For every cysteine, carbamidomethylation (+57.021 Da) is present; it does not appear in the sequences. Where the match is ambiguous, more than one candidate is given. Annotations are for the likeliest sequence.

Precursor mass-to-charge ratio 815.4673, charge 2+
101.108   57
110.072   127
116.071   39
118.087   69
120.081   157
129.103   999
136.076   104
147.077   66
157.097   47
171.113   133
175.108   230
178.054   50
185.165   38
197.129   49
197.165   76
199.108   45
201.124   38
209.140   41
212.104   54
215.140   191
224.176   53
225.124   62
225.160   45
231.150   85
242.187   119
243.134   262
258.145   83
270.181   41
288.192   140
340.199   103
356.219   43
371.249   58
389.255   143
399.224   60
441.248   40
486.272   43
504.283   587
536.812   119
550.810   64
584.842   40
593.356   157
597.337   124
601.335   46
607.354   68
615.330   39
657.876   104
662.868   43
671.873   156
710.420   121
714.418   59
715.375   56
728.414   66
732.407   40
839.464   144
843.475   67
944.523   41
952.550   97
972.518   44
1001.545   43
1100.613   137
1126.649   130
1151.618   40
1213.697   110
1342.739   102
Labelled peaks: 118.087 y(1), 175.108 y(2), 288.192 y(3), 1126.649 y(11), 242.187 b(2), 389.255 b(3), 504.283 b(4), 601.335 b(5), 715.375 b(6), 843.475 b(7), 944.523 b(8), 1001.545 b(9), 1100.613 b(10), 550.810 b(10)++, 1213.697 b(11), 607.354 b(11)++, 1342.739 b(12), 671.873 b(12)++, 728.414 b(13)++, 157.097 y(2)-H2O, 270.181 y(3)-H2O, 399.224 y(4)-H2O, 224.176 b(2)-H2O, 225.160 b(2)-NH3, 371.249 b(3)-H2O, 486.272 b(4)-H2O, 662.868 b(12)-H2O++, 101.108 a(1), 171.113 internal LG, 212.104 internal PN, 215.140 internal IE-CO, 225.124 internal IE-H2O, 243.134 internal IE, 258.145 internal TGV, 340.199 internal PNK, 356.219 internal IEL, 441.248 internal PNKT, 597.337 internal PNKTGV, 120.081 immonium F
Shortlist:
1. KLFDPNKTGVIELGV 99%
Precursor error: +3.9 ppm
Bonds covered: 13 of 14
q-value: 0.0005
Neutral mass: 1628.920 Da

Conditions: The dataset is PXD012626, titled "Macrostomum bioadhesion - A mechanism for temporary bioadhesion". Organism(s): Macrostomum lignano. Recorded for this sample: strain: DV1; material: tail tissue; extract: deglycosylated. Peptides were generated by digestion with Lys-N. Tandem mass spectra were obtained on Q Exactive by means of HCD fragmentation.